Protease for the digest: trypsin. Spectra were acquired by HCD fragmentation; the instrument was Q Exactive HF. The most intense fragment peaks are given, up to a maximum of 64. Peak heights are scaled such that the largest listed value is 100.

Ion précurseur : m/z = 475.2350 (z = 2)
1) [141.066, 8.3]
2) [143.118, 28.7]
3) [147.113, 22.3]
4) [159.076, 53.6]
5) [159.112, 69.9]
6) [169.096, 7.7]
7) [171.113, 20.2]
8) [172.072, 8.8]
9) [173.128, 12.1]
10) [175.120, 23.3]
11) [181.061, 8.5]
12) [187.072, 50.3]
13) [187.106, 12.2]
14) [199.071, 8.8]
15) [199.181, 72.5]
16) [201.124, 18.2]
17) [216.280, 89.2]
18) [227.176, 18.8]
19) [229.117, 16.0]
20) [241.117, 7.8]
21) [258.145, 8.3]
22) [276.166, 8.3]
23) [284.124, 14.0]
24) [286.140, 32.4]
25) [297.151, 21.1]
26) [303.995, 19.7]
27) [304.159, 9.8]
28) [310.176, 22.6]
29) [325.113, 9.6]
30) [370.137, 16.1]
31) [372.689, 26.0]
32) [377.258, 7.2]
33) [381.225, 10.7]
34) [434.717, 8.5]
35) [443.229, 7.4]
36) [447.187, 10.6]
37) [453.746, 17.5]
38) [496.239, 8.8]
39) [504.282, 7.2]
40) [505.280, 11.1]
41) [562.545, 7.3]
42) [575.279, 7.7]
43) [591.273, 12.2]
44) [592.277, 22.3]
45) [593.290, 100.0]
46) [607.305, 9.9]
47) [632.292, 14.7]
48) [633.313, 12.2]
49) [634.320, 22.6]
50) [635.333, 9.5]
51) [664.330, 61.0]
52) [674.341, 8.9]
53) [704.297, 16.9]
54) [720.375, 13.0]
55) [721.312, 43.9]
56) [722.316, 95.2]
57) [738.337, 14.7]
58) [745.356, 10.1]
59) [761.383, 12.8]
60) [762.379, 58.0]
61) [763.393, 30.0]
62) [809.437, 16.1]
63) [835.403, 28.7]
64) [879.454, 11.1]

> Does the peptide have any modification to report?
Modifications to report: none.

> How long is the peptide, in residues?
It contains 9 residues.

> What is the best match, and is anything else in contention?
- DAVAPGEYK	99%

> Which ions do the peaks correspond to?
| m/z | ion |
|---|---|
| 147.113 | y1 |
| 159.076 | a2 |
| 187.072 | b2 |
| 258.145 | a3 |
| 284.124 | int(PGE) |
| 286.140 | b3 |
| 297.151 | y5^2+ |
| 310.176 | y2 |
| 447.187 | int(PGEY) |
| 496.239 | y4 |
| 575.279 | y5-18 |
| 593.290 | y5 |
| 664.330 | y6 |
| 763.393 | y7 |

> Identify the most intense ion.
It is y5 at m/z 593.290: the last 5 residues (PGEYK), charge 1+.

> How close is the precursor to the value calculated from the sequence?
Taking 475.2349 as the calculated m/z, the error equals +0.2 ppm.